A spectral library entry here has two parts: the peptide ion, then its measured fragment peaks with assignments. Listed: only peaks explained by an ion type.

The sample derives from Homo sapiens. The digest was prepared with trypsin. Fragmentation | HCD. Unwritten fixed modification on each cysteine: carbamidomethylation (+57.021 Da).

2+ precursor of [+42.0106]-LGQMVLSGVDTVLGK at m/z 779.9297
101.071 Th, 211 Imm-Q
129.102 Th, 265 y1-H2O
130.086 Th, 104 y1-NH3
147.112 Th, 113 y1
204.134 Th, 539 y2
317.217 Th, 258 y3
472.221 Th, 1000 b4
571.288 Th, 537 b5
632.359 Th, 193 y6
684.378 Th, 104 b6
731.419 Th, 61 y7
771.411 Th, 72 b7
788.445 Th, 319 y8
875.485 Th, 660 y9
988.568 Th, 479 y10
Assignment confidence: almost certain